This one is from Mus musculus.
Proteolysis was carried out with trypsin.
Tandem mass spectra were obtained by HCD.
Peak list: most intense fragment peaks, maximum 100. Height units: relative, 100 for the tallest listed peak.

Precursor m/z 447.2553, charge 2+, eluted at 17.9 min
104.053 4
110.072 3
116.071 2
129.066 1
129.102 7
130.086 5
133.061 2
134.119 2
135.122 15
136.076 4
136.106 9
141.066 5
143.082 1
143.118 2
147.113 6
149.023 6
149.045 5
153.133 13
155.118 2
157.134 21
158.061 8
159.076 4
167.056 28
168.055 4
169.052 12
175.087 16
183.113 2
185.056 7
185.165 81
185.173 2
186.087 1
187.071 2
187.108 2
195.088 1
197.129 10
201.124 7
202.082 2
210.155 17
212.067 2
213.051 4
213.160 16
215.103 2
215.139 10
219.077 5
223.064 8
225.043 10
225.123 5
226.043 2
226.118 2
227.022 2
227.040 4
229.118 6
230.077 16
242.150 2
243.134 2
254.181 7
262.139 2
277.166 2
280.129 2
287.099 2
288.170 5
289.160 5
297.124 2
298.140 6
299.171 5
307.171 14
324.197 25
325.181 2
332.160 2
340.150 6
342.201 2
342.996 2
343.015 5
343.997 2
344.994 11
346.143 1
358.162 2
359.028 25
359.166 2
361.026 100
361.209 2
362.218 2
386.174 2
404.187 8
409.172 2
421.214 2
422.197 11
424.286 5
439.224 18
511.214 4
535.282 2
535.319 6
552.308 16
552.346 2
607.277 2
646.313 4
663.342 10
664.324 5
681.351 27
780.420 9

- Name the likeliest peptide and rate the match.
  LVEIDNGK(+6.02)
Certainty: near certain, 99%

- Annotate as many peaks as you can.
  153.133 y1 | 210.155 y2 | 324.197 y3 | 439.224 y4 | 552.308 y5 | 681.351 y6 | 780.420 y7 | 213.160 b2 | 342.201 b3 | 135.122 y1-18 | 136.106 y1-17 | 307.171 y3-17 | 421.214 y4-18 | 422.197 y4-17 | 535.282 y5-17 | 663.342 y6-18 | 664.324 y6-17 | 185.165 a2 | 287.099 internal-DNG | 340.150 internal-EID-18 | 358.162 internal-EID

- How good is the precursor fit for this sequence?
  The deviation from the calculated m/z of 447.2553 is -0.1 ppm.

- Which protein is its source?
  Prelamin-A/C (Lmna, P48678), residues 226 to 233.

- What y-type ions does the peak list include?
  y1, y2, y3, y4, y5, y6 and y7.